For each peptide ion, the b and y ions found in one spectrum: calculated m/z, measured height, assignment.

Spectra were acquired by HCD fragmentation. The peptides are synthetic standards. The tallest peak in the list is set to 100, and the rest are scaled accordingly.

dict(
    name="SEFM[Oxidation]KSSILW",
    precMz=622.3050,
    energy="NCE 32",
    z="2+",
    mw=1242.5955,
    ions=[(205.097, 100, "y1"), (217.082, 26, "b2"), (318.181, 42, "y2"), (364.150, 14, "b3"), (511.186, 13, "b4"), (514.268, 3, "y8²⁺"), (639.281, 8, "b5"), (726.313, 10, "b6"), (733.424, 9, "y6"), (813.345, 22, "b7"), (880.460, 7, "y7"), (926.429, 37, "b8"), (1027.528, 9, "y8"), (1039.513, 16, "b9")]
)

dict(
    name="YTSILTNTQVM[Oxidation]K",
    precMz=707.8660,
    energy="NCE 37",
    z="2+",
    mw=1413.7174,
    ions=[(147.113, 20, "y1"), (265.118, 84, "b2"), (294.148, 100, "y2"), (352.150, 23, "b3"), (393.217, 63, "y3"), (465.234, 6, "b4"), (521.275, 21, "y4"), (578.318, 2, "b5"), (622.323, 38, "y5"), (736.366, 39, "y6"), (837.413, 81, "y7"), (950.498, 60, "y8"), (1063.582, 8, "y9"), (1150.614, 15, "y10"), (1251.661, 2, "y11")]
)

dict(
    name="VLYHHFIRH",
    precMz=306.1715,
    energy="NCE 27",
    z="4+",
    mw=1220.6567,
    ions=[(156.077, 74, "y1"), (237.135, 4, "y5³⁺"), (286.669, 15, "y4²⁺"), (312.178, 16, "y2"), (337.175, 18, "y7³⁺"), (355.198, 100, "y5²⁺"), (356.203, 6, "b8³⁺"), (423.728, 57, "y6²⁺"), (425.262, 22, "y3"), (505.259, 33, "y7²⁺"), (572.330, 99, "y4"), (709.389, 98, "y5")]
)

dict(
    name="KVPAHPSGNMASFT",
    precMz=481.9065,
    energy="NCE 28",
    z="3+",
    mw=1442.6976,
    ions=[(120.066, 100, "y1"), (228.171, 19, "b2"), (267.134, 32, "y2"), (444.738, 31, "b9²⁺"), (510.258, 28, "b10²⁺"), (533.319, 10, "b5"), (545.777, 31, "b11²⁺"), (589.293, 37, "b12²⁺"), (888.469, 6, "b9")]
)

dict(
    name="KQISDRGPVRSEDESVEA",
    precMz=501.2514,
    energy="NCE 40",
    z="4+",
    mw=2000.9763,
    ions=[(219.098, 10, "y2"), (257.161, 5, "b2"), (364.706, 2, "b6²⁺"), (370.245, 3, "b3"), (490.255, 25, "b13³⁺"), (533.269, 28, "b14³⁺"), (562.280, 24, "b15³⁺"), (569.328, 4, "b10²⁺"), (572.304, 15, "b5"), (677.365, 11, "b12²⁺"), (715.847, 6, "y13²⁺"), (734.879, 100, "b13²⁺"), (799.400, 67, "b14²⁺"), (842.916, 71, "b15²⁺"), (892.450, 6, "b16²⁺")]
)

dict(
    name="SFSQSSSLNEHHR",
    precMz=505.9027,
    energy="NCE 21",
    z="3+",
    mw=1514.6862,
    ions=[(175.119, 1, "y1"), (225.122, 1, "y3²⁺"), (235.108, 16, "b2"), (289.643, 1, "y4²⁺"), (312.178, 1, "y2"), (322.140, 2, "b3"), (346.665, 1, "y5²⁺"), (403.207, 1, "y6²⁺"), (446.723, 1, "y7²⁺"), (449.237, 1, "y3"), (450.198, 1, "b4"), (490.239, 5, "y8²⁺"), (533.755, 16, "y9²⁺"), (537.230, 1, "b5"), (578.279, 1, "y4"), (597.784, 9, "y10²⁺"), (641.300, 100, "y11²⁺"), (671.295, 1, "b12²⁺"), (692.322, 1, "y5"), (714.834, 1, "y12²⁺"), (805.406, 1, "y6"), (892.438, 1, "y7"), (979.470, 1, "y8"), (1066.502, 1, "y9")]
)

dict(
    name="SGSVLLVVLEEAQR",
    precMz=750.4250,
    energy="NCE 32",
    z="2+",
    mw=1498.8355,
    ions=[(145.061, 3, "b2"), (175.119, 10, "y1"), (232.093, 17, "b3"), (331.161, 21, "b4"), (374.215, 15, "y3"), (444.245, 27, "b5"), (472.264, 1, "y8²⁺"), (503.257, 23, "y4"), (557.329, 18, "b6"), (585.348, 1, "y10²⁺"), (632.300, 42, "y5"), (656.398, 13, "b7"), (745.384, 55, "y6"), (755.466, 5, "b8"), (844.452, 98, "y7"), (868.550, 1, "b9"), (943.521, 100, "y8"), (1056.605, 68, "y9"), (1169.689, 33, "y10"), (1268.757, 2, "y11")]
)